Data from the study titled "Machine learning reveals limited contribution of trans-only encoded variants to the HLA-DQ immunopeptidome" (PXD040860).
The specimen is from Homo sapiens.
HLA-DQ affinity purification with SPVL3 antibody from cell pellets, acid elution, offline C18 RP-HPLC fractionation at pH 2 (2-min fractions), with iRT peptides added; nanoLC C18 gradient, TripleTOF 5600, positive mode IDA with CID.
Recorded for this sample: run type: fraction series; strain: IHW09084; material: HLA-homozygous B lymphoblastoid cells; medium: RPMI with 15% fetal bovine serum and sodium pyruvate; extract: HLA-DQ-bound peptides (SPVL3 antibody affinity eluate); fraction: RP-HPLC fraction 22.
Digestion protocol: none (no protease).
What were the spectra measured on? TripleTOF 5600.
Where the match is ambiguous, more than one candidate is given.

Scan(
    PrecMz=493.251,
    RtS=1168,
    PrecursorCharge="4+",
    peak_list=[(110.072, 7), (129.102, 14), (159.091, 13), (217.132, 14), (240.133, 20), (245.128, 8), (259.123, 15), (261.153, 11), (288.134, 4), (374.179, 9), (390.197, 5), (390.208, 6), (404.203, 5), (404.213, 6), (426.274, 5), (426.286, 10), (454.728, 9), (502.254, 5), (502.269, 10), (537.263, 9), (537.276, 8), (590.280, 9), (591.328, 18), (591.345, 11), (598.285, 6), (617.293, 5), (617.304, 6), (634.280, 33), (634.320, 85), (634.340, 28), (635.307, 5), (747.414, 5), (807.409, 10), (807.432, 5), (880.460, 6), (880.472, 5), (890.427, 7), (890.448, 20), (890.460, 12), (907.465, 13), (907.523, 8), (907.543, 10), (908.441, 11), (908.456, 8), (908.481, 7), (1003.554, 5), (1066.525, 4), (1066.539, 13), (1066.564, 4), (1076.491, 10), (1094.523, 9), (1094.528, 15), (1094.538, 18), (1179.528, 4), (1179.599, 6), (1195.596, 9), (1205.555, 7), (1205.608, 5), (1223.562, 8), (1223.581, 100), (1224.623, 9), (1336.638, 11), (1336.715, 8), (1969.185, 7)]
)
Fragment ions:
261.153,y2 +KN
390.197,y3 +E
537.263,y4 +F
634.320,y5 +P
747.414,y6 +I
591.328,b5
807.409,b7 +SE
404.213,b7 2+
908.456,b8 +T
454.728,b8 2+
1094.538,b9 +W
1223.581,b10 +E
1336.638,b11 +I
617.293,y5-NH3
890.448,b8-H2O
1205.555,b10-H2O
880.460,a8
1066.539,a9
217.132,int(PF-CO)
245.128,int(PF)
288.134,int(TW)
110.072,imm H
159.091,imm W
Top hit: RPSLHSETWEIPFEKN [secure, 99%]
Elemental formula: C89H132N24O27
Calculated mass: 1968.9694 Da
Intensity explained: 51%
Bonds covered: 9 of 15
Protein: Integrin alpha-L (ITGAL, P20701)
Protein positions: 755-770
Species: Homo sapiens
Measured neutral mass: 1968.975 Da
Order not fixed by the main ion series: R1-H5, S6-E7, K15-N16